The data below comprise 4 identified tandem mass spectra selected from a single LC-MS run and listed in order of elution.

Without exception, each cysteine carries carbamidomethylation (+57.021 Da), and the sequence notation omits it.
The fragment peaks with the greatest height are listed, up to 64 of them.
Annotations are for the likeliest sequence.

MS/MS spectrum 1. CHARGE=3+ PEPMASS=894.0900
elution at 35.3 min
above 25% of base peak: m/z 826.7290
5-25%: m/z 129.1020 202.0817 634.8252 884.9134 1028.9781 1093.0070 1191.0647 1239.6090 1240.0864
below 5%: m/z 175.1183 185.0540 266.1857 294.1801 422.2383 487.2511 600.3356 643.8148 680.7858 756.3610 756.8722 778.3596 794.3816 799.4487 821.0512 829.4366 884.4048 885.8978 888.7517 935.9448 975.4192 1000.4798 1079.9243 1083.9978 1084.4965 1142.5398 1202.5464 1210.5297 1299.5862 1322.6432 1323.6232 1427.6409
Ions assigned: 175.1183: y1 | 634.8252: y12++ | 756.3610: y15++ | 935.9448: y18++ | 1028.9781: y20++ | 1093.0070: y21++ | 1142.5398: y22++ | 1191.0647: y23++ | 794.3816: y23+++ | 826.7290: y24+++ | 202.0817: b2 | 1083.9978: y21-H2O++ | 1084.4965: y21-NH3++ | 185.0540: b2-NH3 | 294.1801: int(PPV) | 422.2383: int(PPVQ)
Possible peptides:
#1 SNPPVQGEVMEGADNQGAGEQGRPVR at M+1: 0.90

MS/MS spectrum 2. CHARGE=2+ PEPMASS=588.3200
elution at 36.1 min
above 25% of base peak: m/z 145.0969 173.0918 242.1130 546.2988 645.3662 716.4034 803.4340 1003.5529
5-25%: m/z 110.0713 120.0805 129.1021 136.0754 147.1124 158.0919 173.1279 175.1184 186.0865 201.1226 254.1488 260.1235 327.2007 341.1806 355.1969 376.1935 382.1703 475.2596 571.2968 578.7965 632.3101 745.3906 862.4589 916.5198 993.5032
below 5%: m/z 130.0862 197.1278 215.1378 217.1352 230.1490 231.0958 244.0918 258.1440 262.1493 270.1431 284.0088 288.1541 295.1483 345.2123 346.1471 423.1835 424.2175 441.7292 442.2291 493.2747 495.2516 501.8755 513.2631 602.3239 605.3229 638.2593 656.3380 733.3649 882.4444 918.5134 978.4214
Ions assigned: 175.1184: y1 | 262.1493: y2 | 376.1935: y3 | 475.2596: y4 | 546.2988: y5 | 645.3662: y6 | 716.4034: y7 | 803.4340: y8 | 916.5198: y9 | 1003.5529: y10 | 173.0918: b2 | 260.1235: b3 | 158.0919: y1-NH3 | 493.2747: y10-H2O++ | 242.1130: b3-H2O | 355.1969: b4-H2O | 442.2291: b5-H2O | 513.2631: b6-H2O | 145.0969: a2 | 173.1279: int(SL-CO) | 201.1226: int(SL) | 258.1440: int(SAV) | 270.1431: int(SLS-H2O) | 288.1541: int(SLS)
Possible peptides:
#1 TASLSAVAVNSR: 0.99

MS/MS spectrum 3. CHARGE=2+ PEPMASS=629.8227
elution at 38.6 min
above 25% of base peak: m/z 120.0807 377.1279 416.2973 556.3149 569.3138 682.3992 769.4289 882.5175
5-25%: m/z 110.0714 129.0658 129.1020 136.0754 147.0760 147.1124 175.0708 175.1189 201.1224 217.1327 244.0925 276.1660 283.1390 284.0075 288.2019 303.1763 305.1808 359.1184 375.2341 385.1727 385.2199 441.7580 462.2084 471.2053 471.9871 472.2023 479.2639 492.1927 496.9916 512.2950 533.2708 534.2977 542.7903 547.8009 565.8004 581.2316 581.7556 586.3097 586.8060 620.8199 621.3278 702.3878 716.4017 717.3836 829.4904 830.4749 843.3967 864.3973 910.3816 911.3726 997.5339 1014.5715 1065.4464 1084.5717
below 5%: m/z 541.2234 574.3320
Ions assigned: 175.1189: y1 | 276.1660: y2 | 375.2341: y3 | 512.2950: y4 | 569.3138: y5 | 682.3992: y6 | 769.4289: y7 | 385.2199: y7++ | 882.5175: y8 | 441.7580: y8++ | 997.5339: y9 | 1084.5717: y10 | 542.7903: y10++ | 586.3097: y11++ | 175.0708: b2 | 377.1279: b4 | 244.0925: b3-H2O | 359.1184: b4-H2O | 472.2023: b5-H2O | 147.0760: a2 | 620.8199: precursor-H2O++ | 201.1224: int(LS) | 110.0714: imm(H) | 586.8060: y11++ M+1
Possible peptides:
#1 SSSDLSLGHVTR: 0.99

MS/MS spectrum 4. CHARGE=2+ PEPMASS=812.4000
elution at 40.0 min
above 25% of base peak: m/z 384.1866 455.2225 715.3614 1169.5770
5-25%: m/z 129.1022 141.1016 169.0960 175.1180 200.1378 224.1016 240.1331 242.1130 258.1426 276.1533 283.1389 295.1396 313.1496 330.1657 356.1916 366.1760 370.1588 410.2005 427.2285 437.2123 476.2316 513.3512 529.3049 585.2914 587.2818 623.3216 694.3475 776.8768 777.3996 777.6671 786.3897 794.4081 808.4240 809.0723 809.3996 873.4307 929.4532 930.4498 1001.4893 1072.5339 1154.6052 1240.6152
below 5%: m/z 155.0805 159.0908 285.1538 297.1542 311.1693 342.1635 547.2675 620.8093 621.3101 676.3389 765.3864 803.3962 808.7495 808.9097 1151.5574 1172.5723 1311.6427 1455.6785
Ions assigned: 276.1533: y2 | 476.2316: y4 | 547.2675: y5 | 715.3614: y7 | 786.3897: y8 | 873.4307: y9 | 437.2123: y9++ | 930.4498: y10 | 1001.4893: y11 | 1072.5339: y12 | 1169.5770: y13 | 585.2914: y13++ | 1240.6152: y14 | 620.8093: y14++ | 1311.6427: y15 | 1455.6785: y17 | 776.8768: y18++ | 169.0960: b2 | 313.1496: b4 | 384.1866: b5 | 455.2225: b6 | 623.3216: b8 | 694.3475: b9 | 129.1022: y1-H2O | 258.1426: y2-H2O | 1151.5574: y13-H2O | 295.1396: b4-H2O | 366.1760: b5-H2O | 676.3389: b9-H2O | 141.1016: a2 | 285.1538: a4 | 356.1916: a5 | 427.2285: a6 | 803.3962: precursor-H2O++ | 155.0805: int(PG) | 224.1016: int(PGS-H2O) | 240.1331: int(AAP) | 242.1130: int(PGS) | 297.1542: int(PAAG) | 311.1693: int(AAPA) | 621.3101: y14++ M+1
Possible peptides:
#1 APGSAAPAAGSAPAAAEEK: 0.99

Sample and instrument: Source organism: Homo sapiens. Peptides were fragmented with HCD.